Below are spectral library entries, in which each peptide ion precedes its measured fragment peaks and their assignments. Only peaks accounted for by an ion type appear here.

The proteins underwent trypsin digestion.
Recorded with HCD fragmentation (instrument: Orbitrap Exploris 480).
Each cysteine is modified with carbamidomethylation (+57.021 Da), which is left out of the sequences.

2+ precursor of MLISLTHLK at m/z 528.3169
129.1023 (49) (y1-H2O)
130.0864 (14) (y1-NH3)
147.1133 (25) (y1)
217.1371 (100) (a2)
245.1321 (39) (b2)
397.2571 (15) (y3)
611.3882 (9) (y5)
698.4197 (50) (y6)
811.5060 (50) (y7)
924.5873 (15) (y8)
Estimated probability: 99%

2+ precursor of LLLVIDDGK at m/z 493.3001
129.1021 (38) (y1-H2O)
130.0860 (16) (y1-NH3)
147.1129 (29) (y1)
199.1803 (100) (a2)
204.1342 (28) (y2)
227.1755 (36) (b2)
319.1620 (13) (y3)
434.1862 (17) (y4)
759.4211 (12) (y7)
Estimated probability: 99%

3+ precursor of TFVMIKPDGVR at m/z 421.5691
120.0807 (56) (F immonium)
158.0948 (8) (y1-NH3)
175.1193 (20) (y1)
221.1284 (100) (a2)
231.1154 (20) (b2-H2O)
242.1860 (10) (IK internal)
249.1235 (19) (b2)
331.2090 (29) (y3)
336.1952 (9) (y6 2+)
446.2354 (11) (y4)
543.2886 (66) (y5)
671.3829 (16) (y6)
784.4667 (16) (y7)
Estimated probability: 99%